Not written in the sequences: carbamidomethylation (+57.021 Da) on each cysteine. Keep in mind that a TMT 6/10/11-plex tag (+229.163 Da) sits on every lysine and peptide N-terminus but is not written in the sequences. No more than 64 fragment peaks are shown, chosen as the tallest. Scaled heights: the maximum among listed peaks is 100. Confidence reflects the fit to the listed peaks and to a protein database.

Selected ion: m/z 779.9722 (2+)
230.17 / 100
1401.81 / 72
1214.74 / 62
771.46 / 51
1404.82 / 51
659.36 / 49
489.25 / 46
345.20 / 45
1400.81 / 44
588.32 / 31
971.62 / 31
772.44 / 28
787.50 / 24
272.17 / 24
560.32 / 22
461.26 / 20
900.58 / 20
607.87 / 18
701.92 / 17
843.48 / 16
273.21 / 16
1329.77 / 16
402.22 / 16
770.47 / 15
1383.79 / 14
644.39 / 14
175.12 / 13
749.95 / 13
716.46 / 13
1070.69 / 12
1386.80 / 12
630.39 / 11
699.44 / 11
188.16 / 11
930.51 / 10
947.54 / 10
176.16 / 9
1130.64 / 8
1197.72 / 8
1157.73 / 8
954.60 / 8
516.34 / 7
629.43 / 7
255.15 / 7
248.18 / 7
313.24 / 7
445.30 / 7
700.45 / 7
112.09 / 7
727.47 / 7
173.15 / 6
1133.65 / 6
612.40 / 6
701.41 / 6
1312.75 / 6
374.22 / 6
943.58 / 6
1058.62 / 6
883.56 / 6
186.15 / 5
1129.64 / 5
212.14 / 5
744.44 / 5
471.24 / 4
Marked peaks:
| m/z | ion |
|---|---|
| 175.12 | y1 +R |
| 272.17 | y2 +P |
| 629.43 | y3 +K |
| 716.46 | y4 +S |
| 787.50 | y5 +A |
| 900.58 | y6 +I |
| 971.62 | y7 +A |
| 1070.69 | y8 +V |
| 1157.73 | y9 +S |
| 1214.74 | y10 +G |
| 607.87 | y10(2+) |
| 345.20 | b1 +D |
| 402.22 | b2 +G |
| 489.25 | b3 +S |
| 588.32 | b4 +V |
| 659.36 | b5 +A |
| 772.44 | b6 +I |
| 843.48 | b7 +A |
| 930.51 | b8 +S |
| 644.39 | b9(2+) +K |
| 255.15 | y2-NH3 |
| 612.40 | y3-NH3 |
| 699.44 | y4-NH3 |
| 770.47 | y5-NH3 |
| 883.56 | y6-NH3 |
| 954.60 | y7-NH3 |
| 1197.72 | y10-NH3 |
| 471.24 | b3-H2O |
| 374.22 | a2 |
| 461.26 | a3 |
| 560.32 | a4 |
| 771.46 | p-NH3(2+) |
| 445.30 | SK internal |
| 516.34 | ASK internal |
| 112.09 | R-NH3 immonium |
| 230.17 | tag ion |
Best candidate: DGSVAIASKPR
Confidence in the match: very strong
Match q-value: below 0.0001
Protein: Succinyl-CoA:3-ketoacid coenzyme A transferase 1, mitochondrial (Oxct1, Q9D0K2)
Taxon: Mus musculus
Precursor neutral mass: 1557.930 Da
Order taken from the database: none

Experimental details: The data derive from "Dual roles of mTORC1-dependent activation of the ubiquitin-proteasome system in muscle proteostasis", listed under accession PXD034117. The sample material stems from Mus musculus. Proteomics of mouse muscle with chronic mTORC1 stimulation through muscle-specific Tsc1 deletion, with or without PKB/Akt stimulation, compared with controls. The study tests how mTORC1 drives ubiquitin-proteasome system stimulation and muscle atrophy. Protease used: trypsin. Spectra from Q Exactive HF.